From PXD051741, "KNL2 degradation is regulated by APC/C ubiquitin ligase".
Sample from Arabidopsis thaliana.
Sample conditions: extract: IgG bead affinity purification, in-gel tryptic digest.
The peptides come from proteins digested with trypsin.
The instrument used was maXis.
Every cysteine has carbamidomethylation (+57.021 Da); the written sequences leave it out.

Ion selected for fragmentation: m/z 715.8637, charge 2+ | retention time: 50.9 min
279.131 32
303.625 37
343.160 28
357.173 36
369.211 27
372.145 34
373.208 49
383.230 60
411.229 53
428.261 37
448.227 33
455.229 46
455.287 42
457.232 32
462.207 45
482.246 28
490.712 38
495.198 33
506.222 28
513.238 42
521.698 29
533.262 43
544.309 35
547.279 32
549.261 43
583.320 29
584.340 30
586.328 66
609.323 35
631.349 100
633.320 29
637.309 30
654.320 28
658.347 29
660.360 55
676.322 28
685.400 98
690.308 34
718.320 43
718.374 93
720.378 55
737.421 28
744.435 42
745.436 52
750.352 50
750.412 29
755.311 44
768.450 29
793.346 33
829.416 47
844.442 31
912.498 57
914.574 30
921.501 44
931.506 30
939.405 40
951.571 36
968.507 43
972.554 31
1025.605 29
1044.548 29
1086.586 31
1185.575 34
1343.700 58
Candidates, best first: {"GESANDILSALANR": "high, 90%"}
Formula: C58H99N19O23; Monoisotopic mass: 1429.7161 Da; Mass error: -2.3 ppm; Bond coverage: 4 of 13; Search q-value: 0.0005; Source protein: Phosphatidylinositol-3-phosphatase SAC1 (SAC1, Q7XZU3); Protein's organism: Arabidopsis thaliana; Observed mass: 1429.713 Da
Matched peaks:
279.131 32 [n/a]
303.625 37 [n/a]
343.160 28 [n/a]
357.173 36 [n/a]
369.211 27 [n/a]
372.145 34 [n/a]
373.208 49 [n/a]
383.230 60 [n/a]
411.229 53 [n/a]
428.261 37 [n/a]
448.227 33 [n/a]
455.229 46 [n/a]
455.287 42 [n/a]
457.232 32 [n/a]
462.207 45 [n/a]
482.246 28 [n/a]
490.712 38 [n/a]
495.198 33 [n/a]
506.222 28 [n/a]
513.238 42 [n/a]
521.698 29 [n/a]
533.262 43 [n/a]
544.309 35 [n/a]
547.279 32 [n/a]
549.261 43 [n/a]
583.320 29 [n/a]
584.340 30 [n/a]
586.328 66 [n/a]
609.323 35 [n/a]
631.349 100 [y(6)]
633.320 29 [n/a]
637.309 30 [n/a]
654.320 28 [n/a]
658.347 29 [n/a]
660.360 55 [n/a]
676.322 28 [n/a]
685.400 98 [n/a]
690.308 34 [n/a]
718.320 43 [n/a]
718.374 93 [n/a]
720.378 55 [n/a]
737.421 28 [n/a]
744.435 42 [y(7)]
745.436 52 [n/a]
750.352 50 [n/a]
750.412 29 [n/a]
755.311 44 [n/a]
768.450 29 [n/a]
793.346 33 [n/a]
829.416 47 [n/a]
844.442 31 [n/a]
912.498 57 [n/a]
914.574 30 [n/a]
921.501 44 [n/a]
931.506 30 [n/a]
939.405 40 [n/a]
951.571 36 [n/a]
968.507 43 [n/a]
972.554 31 [y(9)]
1025.605 29 [n/a]
1044.548 29 [n/a]
1086.586 31 [y(10)]
1185.575 34 [n/a]
1343.700 58 [n/a]